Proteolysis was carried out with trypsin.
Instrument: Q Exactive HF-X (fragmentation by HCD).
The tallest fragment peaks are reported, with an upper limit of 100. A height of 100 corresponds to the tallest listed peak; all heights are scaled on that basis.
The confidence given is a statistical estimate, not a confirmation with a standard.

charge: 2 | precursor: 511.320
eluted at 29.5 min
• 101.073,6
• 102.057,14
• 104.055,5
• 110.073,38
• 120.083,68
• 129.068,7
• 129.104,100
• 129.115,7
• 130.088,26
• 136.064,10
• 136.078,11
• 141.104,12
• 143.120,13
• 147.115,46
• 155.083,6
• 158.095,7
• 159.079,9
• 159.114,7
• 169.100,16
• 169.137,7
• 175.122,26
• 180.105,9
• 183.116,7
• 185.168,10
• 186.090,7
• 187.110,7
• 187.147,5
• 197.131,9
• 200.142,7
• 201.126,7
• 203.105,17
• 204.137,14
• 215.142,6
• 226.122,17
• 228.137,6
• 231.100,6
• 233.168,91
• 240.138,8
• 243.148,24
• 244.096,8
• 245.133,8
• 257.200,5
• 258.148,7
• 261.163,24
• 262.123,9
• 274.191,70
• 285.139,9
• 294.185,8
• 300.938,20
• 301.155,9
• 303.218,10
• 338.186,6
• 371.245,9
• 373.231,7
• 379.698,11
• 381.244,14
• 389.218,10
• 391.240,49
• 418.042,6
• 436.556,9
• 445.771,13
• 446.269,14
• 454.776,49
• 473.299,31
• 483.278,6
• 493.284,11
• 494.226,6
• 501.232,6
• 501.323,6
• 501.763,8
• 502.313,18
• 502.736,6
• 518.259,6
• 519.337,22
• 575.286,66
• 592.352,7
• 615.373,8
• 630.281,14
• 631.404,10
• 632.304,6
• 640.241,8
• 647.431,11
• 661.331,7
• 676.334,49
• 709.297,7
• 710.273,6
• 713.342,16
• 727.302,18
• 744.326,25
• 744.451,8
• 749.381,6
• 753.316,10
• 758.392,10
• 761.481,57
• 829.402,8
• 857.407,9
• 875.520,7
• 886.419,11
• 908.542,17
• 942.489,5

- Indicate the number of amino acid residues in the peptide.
  8 amino acid residues.

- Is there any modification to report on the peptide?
  Nope.

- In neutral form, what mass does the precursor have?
  It comes to 1020.625 Da, via (m/z − 1.00728) × 2.

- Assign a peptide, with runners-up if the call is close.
  LFNKKPFK
Confidence: 99%

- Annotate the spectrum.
  147.115 y(1), 294.185 y(2), 391.240 y(3), 519.337 y(4), 647.431 y(5), 761.481 y(6), 381.244 y(6)^2+, 908.542 y(7), 454.776 y(7)^2+, 261.163 b(2), 631.404 b(5), 875.520 b(7), 129.104 y(1)-18, 130.088 y(1)-17, 373.231 y(3)-18, 501.323 y(4)-18, 744.451 y(6)-17, 446.269 y(7)-17^2+, 243.148 b(2)-18, 233.168 a(2), 502.313 precursor-18^2+, 371.245 internal NKK, 120.083 immonium F

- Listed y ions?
  y1, y2, y3, y4, y5, y6 and y7.

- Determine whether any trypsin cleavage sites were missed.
  n = 1; after K4.

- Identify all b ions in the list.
  b2, b5 and b7.

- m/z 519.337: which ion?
  What appears at m/z 519.337 is y(4), namely the last 4 residues (KPFK), charge 1+.